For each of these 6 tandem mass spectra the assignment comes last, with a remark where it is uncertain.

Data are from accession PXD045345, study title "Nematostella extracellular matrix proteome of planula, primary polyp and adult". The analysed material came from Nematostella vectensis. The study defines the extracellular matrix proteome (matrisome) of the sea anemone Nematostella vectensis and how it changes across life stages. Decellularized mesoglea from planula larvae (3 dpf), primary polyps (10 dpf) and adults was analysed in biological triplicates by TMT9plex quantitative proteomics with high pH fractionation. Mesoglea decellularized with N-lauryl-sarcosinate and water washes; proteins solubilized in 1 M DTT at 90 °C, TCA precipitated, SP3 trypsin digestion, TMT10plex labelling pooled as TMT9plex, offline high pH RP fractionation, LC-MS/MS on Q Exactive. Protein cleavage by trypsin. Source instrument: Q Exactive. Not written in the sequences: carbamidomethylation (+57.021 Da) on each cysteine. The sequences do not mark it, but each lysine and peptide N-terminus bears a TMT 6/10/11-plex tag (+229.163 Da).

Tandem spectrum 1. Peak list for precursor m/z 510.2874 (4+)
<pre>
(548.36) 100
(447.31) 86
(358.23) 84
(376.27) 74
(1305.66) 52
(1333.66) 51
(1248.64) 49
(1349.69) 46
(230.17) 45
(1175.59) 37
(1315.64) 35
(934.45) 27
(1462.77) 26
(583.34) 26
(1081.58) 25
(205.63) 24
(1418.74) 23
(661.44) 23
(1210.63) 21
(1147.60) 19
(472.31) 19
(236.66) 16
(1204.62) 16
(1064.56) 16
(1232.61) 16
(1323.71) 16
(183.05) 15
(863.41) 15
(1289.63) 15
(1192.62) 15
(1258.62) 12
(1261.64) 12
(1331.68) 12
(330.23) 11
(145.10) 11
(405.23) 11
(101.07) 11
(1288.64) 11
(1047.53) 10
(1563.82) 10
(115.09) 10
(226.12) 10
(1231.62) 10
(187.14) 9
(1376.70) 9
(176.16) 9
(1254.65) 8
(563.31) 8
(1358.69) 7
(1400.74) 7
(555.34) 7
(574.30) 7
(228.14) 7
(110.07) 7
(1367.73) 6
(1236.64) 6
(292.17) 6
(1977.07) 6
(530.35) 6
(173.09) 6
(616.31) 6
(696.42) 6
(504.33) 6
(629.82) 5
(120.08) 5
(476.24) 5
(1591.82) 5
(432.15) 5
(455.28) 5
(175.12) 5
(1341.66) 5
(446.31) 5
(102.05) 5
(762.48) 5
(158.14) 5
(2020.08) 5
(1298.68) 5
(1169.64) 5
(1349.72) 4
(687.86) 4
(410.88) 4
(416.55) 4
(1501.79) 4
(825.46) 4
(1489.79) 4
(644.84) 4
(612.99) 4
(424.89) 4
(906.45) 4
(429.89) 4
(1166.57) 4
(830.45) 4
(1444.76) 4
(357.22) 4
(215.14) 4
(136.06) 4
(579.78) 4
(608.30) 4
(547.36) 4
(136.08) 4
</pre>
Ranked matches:
- QPQLEALQTTLTAK, carrying a calcium ion in place of two protons (+37.947 Da) at an undetermined site (confidence 90%)
Marked peaks: 101.07 -> Imm-Q | 230.17 -> cleaved tag | 330.23 -> a1 | 358.23 -> b1 | 376.27 -> y1 | 447.31 -> y2 | 455.28 -> b2 | 530.35 -> y3-H2O | 548.36 -> y3 | 555.34 -> a3 | 583.34 -> b3 | 661.44 -> y4 | 696.42 -> b4 | 762.48 -> y5 | 863.41 -> b5 | 906.45 -> a6 | 934.45 -> b6 | 1047.53 -> b7 | 1147.60 -> a8 | 1175.59 -> b8 | 1258.62 -> b9-H2O | 1563.82 -> a12 | 1591.82 -> b12

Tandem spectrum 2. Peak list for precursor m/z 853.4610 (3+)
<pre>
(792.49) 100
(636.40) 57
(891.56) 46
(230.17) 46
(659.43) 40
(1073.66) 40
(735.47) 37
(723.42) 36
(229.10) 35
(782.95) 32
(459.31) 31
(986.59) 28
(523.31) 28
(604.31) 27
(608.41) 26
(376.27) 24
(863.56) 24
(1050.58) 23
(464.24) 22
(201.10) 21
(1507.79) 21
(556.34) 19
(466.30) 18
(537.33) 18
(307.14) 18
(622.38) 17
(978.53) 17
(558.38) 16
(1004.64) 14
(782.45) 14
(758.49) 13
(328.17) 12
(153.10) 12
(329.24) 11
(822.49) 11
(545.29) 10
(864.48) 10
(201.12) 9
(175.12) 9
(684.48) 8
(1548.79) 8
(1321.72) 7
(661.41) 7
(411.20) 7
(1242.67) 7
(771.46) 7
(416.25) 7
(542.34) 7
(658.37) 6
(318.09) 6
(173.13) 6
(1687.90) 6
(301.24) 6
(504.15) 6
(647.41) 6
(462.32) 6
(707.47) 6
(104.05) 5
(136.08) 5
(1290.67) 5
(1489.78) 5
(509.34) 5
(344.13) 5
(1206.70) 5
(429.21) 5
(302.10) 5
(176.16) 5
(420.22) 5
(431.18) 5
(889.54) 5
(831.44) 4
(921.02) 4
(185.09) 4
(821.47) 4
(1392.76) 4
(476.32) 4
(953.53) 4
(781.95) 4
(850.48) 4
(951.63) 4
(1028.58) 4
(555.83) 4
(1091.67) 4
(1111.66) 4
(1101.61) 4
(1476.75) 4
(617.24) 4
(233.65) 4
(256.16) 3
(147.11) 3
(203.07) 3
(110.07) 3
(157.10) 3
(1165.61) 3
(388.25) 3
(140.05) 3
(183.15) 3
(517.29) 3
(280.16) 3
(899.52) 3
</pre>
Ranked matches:
- VHAVVGVLSDDADPMVTVM(ox)K via the M+1 peak (confidence 99%)
Share of listed intensity explained: 71%
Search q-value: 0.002
Marked peaks: 104.05 -> Imm-M | 110.07 -> Imm-H | 157.10 -> internal VG | 173.13 -> internal LS-CO | 201.10 -> internal PM-CO | 201.12 -> internal LS | 203.07 -> internal SD | 229.10 -> internal PM | 230.17 -> cleaved tag | 233.65 -> b2++ | 256.16 -> internal VVG | 301.24 -> a1 | 302.10 -> internal DDA | 318.09 -> internal SDD | 328.17 -> internal PMV | 329.24 -> b1 | 344.13 -> internal DPM | 376.27 -> y1 | 429.21 -> internal PMVT | 431.18 -> internal LSDD | 459.31 -> y2-CH4SO | 466.30 -> b2 | 509.34 -> a3 | 523.31 -> y2 | 537.33 -> b3 | 558.38 -> y3-CH4SO | 608.41 -> a4 | 622.38 -> y3 | 636.40 -> b4 | 659.43 -> y4-CH4SO | 707.47 -> a5 | 723.42 -> y4 | 735.47 -> b5 | 758.49 -> y5-CH4SO | 792.49 -> b6 | 822.49 -> y5 | 863.56 -> a7 | 889.54 -> y6-CH4SO | 891.56 -> b7 | 953.53 -> y6 | 986.59 -> y7-CH4SO | 1004.64 -> b8 | 1050.58 -> y7 | 1073.66 -> b9-H2O | 1091.67 -> b9 | 1101.61 -> y8-CH4SO | 1165.61 -> y8 | 1206.70 -> b10 | 1321.72 -> b11 | 1392.76 -> b12 | 1489.78 -> b13-H2O | 1507.79 -> b13

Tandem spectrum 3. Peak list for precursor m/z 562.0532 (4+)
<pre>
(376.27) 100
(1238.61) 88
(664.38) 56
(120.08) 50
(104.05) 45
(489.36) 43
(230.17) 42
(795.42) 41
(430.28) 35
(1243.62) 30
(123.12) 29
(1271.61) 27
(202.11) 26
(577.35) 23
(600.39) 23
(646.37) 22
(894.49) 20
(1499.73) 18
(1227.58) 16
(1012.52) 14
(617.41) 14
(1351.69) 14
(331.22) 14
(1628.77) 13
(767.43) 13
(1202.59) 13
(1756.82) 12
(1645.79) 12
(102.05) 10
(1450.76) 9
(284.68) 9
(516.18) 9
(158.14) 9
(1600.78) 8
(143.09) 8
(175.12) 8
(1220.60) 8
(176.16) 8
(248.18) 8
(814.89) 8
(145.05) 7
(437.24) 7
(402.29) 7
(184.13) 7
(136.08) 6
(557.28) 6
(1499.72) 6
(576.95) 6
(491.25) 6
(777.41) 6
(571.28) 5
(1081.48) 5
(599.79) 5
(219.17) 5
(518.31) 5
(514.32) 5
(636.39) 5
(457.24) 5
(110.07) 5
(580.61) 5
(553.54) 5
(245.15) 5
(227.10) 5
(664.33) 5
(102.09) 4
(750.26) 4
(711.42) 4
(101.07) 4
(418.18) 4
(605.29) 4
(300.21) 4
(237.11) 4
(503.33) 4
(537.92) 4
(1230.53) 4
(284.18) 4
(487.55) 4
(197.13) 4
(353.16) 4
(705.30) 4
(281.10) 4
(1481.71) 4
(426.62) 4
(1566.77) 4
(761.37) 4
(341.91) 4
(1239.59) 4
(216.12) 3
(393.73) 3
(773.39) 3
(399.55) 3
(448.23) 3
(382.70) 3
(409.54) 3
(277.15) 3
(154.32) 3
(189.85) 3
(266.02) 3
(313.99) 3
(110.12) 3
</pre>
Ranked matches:
- TVFSMVIPEVEEQLK plus a potassium ion in place of a proton (+37.956 Da), site not determined (confidence 90%)
Marked peaks: 101.07 -> Imm-Q | 102.05 -> Imm-E | 104.05 -> Imm-M | 120.08 -> Imm-F | 227.10 -> internal PE | 230.17 -> cleaved tag | 331.22 -> b1 | 376.27 -> y1 | 402.29 -> a2 | 430.28 -> b2 | 489.36 -> y2 | 571.28 -> y7++ | 577.35 -> b3 | 600.39 -> y3-NH3 | 617.41 -> y3 | 636.39 -> a4 | 646.37 -> b4-H2O | 664.38 -> b4 | 767.43 -> a5 | 777.41 -> b5-H2O | 795.42 -> b5 | 894.49 -> b6 | 1012.52 -> y6 | 1220.60 -> y8-H2O | 1238.61 -> y8 | 1351.69 -> y9 | 1450.76 -> y10 | 1481.71 -> b11-H2O | 1499.73 -> b11 | 1600.78 -> a12 | 1628.77 -> b12 | 1756.82 -> b13

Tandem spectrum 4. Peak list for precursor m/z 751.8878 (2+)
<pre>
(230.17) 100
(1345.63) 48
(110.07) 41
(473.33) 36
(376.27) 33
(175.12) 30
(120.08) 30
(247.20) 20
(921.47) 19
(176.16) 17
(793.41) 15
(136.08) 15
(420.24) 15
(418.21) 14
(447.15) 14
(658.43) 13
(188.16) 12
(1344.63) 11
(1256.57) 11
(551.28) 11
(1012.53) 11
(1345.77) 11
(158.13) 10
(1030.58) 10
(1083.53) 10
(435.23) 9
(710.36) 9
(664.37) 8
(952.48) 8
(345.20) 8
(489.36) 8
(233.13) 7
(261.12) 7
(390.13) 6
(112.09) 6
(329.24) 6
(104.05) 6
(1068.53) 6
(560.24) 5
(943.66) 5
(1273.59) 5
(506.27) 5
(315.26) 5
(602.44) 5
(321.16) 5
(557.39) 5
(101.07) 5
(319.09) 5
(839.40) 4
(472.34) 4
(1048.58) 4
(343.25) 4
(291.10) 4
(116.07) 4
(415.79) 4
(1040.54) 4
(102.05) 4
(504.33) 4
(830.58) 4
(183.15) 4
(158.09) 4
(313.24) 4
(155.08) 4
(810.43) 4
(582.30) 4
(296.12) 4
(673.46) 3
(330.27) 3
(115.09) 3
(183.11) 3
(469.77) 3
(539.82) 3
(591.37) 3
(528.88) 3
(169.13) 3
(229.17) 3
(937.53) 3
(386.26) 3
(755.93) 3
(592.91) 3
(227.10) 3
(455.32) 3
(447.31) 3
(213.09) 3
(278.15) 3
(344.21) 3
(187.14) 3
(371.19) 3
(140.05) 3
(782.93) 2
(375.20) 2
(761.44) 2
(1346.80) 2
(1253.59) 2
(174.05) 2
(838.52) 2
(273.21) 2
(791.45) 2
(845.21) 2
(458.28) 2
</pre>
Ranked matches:
- W(kyn)MLEQFPYR (confidence 90%)
Share of listed intensity explained: 40%
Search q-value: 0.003
Marked peaks: 101.07 -> Imm-Q | 102.05 -> Imm-E | 104.05 -> Imm-M | 112.09 -> Imm-R-NH3 | 120.08 -> Imm-F | 136.08 -> Imm-Y | 158.09 -> y1-NH3 | 175.12 -> y1 | 230.17 -> cleaved tag | 321.16 -> y2-NH3 | 371.19 -> internal LEQ | 418.21 -> y3-NH3 | 420.24 -> b1 | 435.23 -> y3 | 551.28 -> b2 | 582.30 -> y4 | 664.37 -> b3 | 710.36 -> y5 | 793.41 -> b4 | 839.40 -> y6 | 921.47 -> b5 | 952.48 -> y7 | 1040.54 -> a6 | 1068.53 -> b6 | 1083.53 -> y8

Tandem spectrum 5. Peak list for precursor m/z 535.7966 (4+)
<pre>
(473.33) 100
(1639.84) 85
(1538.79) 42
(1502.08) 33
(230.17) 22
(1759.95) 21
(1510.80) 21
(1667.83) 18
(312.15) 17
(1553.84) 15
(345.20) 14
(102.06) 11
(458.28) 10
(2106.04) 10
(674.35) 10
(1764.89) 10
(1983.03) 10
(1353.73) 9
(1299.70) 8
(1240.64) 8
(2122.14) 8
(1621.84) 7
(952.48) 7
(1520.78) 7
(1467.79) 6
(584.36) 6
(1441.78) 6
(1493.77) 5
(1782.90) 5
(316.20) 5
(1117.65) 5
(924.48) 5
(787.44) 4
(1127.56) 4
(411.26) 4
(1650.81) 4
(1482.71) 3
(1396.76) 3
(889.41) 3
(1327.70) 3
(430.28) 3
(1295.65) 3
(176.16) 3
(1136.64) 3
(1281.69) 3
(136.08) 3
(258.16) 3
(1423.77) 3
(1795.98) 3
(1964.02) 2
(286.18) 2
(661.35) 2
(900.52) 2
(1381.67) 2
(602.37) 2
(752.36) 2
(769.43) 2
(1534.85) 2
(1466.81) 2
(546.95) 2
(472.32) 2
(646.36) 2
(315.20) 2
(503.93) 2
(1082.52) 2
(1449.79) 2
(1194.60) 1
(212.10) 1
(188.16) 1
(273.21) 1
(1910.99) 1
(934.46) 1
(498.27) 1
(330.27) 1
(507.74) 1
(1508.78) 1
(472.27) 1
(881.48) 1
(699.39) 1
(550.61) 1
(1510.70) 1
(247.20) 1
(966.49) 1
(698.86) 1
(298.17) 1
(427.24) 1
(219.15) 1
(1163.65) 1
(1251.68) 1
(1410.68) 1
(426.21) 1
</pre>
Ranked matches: unassigned

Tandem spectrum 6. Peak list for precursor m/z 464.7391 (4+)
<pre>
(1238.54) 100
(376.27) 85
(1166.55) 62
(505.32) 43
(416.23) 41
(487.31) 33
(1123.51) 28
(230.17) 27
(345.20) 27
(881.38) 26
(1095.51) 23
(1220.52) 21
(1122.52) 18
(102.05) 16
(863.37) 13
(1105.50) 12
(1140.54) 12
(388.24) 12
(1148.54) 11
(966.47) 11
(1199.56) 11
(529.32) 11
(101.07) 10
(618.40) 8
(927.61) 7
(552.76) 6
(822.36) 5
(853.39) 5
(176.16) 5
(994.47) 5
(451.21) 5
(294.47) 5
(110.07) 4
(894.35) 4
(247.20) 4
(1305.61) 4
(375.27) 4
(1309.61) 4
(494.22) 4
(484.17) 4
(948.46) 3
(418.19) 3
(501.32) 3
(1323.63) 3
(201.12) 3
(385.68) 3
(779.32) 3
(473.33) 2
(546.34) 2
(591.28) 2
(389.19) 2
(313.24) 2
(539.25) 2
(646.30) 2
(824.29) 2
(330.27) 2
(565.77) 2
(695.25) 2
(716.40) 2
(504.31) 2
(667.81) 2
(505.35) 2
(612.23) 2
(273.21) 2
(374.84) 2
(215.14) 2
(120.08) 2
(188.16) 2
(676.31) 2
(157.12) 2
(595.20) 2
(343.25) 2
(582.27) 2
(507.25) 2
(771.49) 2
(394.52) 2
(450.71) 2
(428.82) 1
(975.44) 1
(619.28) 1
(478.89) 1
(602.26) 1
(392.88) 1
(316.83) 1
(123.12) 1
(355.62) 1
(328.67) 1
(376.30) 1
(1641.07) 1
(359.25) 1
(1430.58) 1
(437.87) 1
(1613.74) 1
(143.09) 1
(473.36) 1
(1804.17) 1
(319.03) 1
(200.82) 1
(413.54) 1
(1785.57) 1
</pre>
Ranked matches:
- DALQGEIEDLEK plus a calcium ion in place of two protons (+37.947 Da), site not determined (confidence 90%)
Marked peaks: 101.07 -> Imm-Q | 102.05 -> Imm-E | 230.17 -> cleaved tag | 345.20 -> b1 | 359.25 -> y1-NH3 | 376.27 -> y1 | 388.24 -> a2 | 416.23 -> b2 | 487.31 -> y2-H2O | 501.32 -> a3 | 505.32 -> y2 | 529.32 -> b3 | 591.28 -> y8-H2O++ | 618.40 -> y3 | 716.40 -> y4-NH3 | 853.39 -> a6 | 863.37 -> b6-H2O | 881.38 -> b6 | 966.47 -> a7 | 994.47 -> b7 | 1095.51 -> a8 | 1105.50 -> b8-H2O | 1123.51 -> b8 | 1199.56 -> y8 | 1220.52 -> b9-H2O | 1238.54 -> b9 | 1309.61 -> y9-H2O